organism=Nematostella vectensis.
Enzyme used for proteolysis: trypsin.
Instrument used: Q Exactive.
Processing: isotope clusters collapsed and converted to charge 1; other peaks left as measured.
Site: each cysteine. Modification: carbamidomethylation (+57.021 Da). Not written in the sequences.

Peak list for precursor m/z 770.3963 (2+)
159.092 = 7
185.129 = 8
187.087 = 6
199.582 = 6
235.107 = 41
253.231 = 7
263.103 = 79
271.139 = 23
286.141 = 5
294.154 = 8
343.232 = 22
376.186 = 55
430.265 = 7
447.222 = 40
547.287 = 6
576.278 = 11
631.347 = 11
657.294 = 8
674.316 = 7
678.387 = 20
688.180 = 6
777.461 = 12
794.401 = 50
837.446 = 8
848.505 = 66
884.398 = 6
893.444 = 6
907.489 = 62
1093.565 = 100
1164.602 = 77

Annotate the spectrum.
343.232 = y3 +PVK | 430.265 = y4 +S | 631.347 = y6 +NS | 794.401 = y7 +Y | 907.489 = y8 +L | 1093.565 = y9 +W | 547.287 = y9++ | 1164.602 = y10 +A | 263.103 = b2 +DF | 376.186 = b3 +L | 447.222 = b4 +A | 235.107 = a2 | 185.129 = int LA | 159.092 = immonium W

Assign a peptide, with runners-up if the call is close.
DFLAWLYNSSPVK [almost certain]

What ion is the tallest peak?
m/z 1093.565 is identified as y9, representing the last 9 residues (WLYNSSPVK), charge 1+.

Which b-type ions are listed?
b2, b3 and b4.